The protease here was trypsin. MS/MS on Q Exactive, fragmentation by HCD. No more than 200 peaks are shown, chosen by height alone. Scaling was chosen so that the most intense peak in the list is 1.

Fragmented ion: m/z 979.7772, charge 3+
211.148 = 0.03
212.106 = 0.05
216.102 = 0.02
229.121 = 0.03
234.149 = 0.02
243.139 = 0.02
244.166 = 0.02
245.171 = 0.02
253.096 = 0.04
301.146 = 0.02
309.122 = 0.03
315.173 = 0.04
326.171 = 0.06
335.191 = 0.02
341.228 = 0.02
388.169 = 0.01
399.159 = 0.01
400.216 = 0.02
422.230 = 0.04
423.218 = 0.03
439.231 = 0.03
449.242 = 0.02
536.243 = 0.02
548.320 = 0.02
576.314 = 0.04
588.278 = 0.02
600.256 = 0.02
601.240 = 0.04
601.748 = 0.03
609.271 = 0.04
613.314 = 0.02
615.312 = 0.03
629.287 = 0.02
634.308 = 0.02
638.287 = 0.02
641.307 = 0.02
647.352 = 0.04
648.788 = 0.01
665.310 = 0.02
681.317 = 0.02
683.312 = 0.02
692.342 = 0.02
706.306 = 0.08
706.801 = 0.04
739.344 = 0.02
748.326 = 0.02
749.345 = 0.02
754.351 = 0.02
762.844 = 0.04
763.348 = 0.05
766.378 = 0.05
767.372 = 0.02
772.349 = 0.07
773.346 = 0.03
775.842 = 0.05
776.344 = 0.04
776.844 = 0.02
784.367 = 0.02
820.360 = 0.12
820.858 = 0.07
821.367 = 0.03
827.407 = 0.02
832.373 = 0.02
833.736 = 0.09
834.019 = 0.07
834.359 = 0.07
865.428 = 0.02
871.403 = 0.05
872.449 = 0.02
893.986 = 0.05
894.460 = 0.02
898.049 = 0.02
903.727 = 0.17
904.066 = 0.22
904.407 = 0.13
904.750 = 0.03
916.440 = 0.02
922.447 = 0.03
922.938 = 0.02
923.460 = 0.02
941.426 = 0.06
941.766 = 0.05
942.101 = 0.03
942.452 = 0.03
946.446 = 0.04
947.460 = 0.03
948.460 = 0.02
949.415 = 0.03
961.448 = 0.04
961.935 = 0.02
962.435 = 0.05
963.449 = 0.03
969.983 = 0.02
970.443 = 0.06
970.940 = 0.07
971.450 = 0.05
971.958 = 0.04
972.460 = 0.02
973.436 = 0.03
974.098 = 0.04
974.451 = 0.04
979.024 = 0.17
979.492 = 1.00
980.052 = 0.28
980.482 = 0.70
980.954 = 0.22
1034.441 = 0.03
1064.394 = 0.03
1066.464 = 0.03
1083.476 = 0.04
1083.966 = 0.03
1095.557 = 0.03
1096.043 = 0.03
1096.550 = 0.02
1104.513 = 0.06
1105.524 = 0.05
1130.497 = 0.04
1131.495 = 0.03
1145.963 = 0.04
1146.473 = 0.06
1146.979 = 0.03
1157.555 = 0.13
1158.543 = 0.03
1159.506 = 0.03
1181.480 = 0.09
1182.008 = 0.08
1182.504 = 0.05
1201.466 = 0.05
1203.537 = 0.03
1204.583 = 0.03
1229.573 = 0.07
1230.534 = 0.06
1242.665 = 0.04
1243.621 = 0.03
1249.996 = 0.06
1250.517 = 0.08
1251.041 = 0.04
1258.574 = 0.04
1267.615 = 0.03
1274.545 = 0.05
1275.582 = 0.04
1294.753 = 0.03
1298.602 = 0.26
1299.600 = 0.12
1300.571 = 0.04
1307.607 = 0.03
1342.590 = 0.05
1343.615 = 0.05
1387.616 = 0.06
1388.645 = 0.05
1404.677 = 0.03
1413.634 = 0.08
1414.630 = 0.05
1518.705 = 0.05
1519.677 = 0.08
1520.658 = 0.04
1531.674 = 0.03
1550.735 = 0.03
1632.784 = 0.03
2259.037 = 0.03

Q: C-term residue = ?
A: That is lysine (K).

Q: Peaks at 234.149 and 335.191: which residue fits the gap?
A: The difference is 101.042, which corresponds to threonine (T), residue mass 101.048.

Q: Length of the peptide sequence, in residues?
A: It has 25 residues.

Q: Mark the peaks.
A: 234.149 y2 +SK; 335.191 y3 +T; 449.242 y4 +N; 609.271 y5 +C(+57.02); 871.403 y7 +VY; 1130.497 y9 +C(+57.02)V; 1298.602 y11 +PA; 1413.634 y12 +D; 775.842 y13 2+ +H; 832.373 y14 2+ +I; 1145.963 y19 2+; 1181.480 y20 2+ +A; 1249.996 y21 2+ +H; 903.727 y23 3+ +PI; 941.426 y24 3+ +L; 229.121 b2 +DL; 326.171 b3 +P; 576.314 b5 +IH; 647.352 b6 +A; 1274.545 b11; 1387.616 b12 +I; 762.844 b13 2+ +H; 820.360 b14 2+ +D; 1083.476 b19 2+; 315.173 b6-H2O 2+; 600.256 b10-H2O 2+; 548.320 a5; 974.098 parent-NH3 3+; 763.348 b13 2+ isotope; 776.344 y13 2+ isotope; 776.844 y13 2+ 2nd isotope; 820.858 b14 2+ isotope; 821.367 b14 2+ 2nd isotope; 904.066 y23 3+ isotope; 904.407 y23 3+ 2nd isotope; 941.766 y24 3+ isotope; 942.101 y24 3+ 2nd isotope; 1131.495 y9 isotope; 1146.473 y19 2+ isotope; 1146.979 y19 2+ 2nd isotope; 1299.600 y11 isotope; 1414.630 y12 isotope

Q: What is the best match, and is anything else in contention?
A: DLPIHAC(+57.02)SYC(+57.02)GIHDPAC(+57.02)VVYC(+57.02)NTSK
Certainty: secure